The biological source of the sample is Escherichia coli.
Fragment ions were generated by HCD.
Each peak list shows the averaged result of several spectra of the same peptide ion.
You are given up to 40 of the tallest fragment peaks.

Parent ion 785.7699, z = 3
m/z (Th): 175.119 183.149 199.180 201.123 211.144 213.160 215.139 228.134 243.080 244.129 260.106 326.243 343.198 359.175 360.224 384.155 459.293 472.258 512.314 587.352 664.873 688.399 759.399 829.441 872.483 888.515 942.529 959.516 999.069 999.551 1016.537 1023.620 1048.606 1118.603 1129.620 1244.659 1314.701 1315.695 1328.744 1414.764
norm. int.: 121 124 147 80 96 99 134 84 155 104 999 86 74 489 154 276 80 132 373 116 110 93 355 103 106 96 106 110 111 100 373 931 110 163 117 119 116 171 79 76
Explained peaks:
  260.106 b2
  359.175 b3
  1016.537 y10
  759.399 y7
  1315.695 y13
  243.080 b2-NH3
  360.224 y3
  472.258 b4
  1244.659 y12
  1129.620 y11
  587.352 y5
  999.069 y19++
  959.516 y9
  1048.606 y20++
  942.529 y18++
  872.483 y8
  244.129 internal DK
  829.441 y16++
  213.160 internal VI
  326.243 internal VIL
  228.134 internal QV
  459.293 y4
  201.123 internal SL
  1414.764 y14
  343.198 y3-NH3
Call: MQVILLDKVAN(deam)LGSLGDQVNVK, 99%
Modifications: deamidation on N11
Chemical formula: C103H179N27O33S
Calculated monoisotopic mass: 2354.2879 Da
Protein's organism: Escherichia coli
Stretches of unproven order: M1-Q2, D7-K8, G16-D17, N20-K22